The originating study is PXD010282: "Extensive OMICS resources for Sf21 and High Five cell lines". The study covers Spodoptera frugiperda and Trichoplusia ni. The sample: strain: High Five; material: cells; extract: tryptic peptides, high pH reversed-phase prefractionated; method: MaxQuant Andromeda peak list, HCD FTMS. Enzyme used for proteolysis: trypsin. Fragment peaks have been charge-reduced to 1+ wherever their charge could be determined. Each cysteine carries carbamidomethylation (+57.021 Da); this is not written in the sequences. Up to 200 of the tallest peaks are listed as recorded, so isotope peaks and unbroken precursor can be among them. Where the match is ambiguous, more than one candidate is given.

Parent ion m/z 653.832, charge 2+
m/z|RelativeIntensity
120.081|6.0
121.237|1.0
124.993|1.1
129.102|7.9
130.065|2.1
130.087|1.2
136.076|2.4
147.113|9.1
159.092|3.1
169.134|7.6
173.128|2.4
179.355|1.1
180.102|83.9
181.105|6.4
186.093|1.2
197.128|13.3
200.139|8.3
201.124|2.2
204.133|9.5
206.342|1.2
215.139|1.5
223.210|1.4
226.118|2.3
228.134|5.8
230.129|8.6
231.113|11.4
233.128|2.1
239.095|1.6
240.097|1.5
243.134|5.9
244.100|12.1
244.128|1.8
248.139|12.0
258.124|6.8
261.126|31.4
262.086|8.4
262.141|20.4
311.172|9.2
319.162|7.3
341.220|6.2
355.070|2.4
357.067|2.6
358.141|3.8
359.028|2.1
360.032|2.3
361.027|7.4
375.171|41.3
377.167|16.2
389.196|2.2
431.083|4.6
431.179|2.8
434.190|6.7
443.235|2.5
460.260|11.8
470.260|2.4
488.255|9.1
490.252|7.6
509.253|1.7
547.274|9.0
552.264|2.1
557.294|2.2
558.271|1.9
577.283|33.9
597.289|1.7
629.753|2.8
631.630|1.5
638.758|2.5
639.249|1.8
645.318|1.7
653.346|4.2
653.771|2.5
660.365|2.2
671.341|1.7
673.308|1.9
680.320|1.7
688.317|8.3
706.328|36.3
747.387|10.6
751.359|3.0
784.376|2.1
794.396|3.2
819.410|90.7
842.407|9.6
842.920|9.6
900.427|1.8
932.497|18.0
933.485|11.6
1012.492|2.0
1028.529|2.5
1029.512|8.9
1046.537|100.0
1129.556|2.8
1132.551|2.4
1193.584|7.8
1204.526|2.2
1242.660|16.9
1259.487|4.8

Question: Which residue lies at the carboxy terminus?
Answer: Lysine, i.e. K.

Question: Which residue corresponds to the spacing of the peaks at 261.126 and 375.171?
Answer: Measured gap 114.045 versus residue mass 114.043: a match to asparagine (N).

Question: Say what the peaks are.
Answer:
147.113,y1
262.141,y2
377.167,y3
490.252,y4
577.283,y5
706.328,y6
819.410,y7
932.497,y8
1046.537,y9
1193.584,y10
597.289,y10^2
261.126,b2
375.171,b3
488.255,b4
129.102,y1-H2O
130.087,y1-NH3
244.128,y2-H2O
688.317,y6-H2O
1028.529,y9-H2O
1029.512,y9-NH3
197.128,b2-CH4SO
311.172,b3-CH4SO
358.141,b3-NH3
460.260,a4
645.318,precursor-NH3^2
173.128,SL-CO internal
200.139,NI-CO internal
201.124,SL internal
215.139,LE-CO internal
228.134,NI internal
243.134,LE internal
262.086,M(+15.99)N internal
341.220,NIL internal
431.179,SLDD internal
470.260,NILE internal

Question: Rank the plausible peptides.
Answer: LM(+15.99)NILESLDDK [secure, 99%]

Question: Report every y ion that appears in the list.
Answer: y1, y2, y3, y4, y5, y6, y7, y8, y9 and y10.

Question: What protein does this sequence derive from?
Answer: Telomerase-binding protein EST1A isoform X1 (LOC113506987, A0A7E5WZL5, Trichoplusia ni), residues 1288 to 1298.

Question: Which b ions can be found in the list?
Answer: b2, b3 and b4.

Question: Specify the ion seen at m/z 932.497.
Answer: m/z 932.497 is assigned as y8, that is, the last 8 residues (ILESLDDK), charge 1+.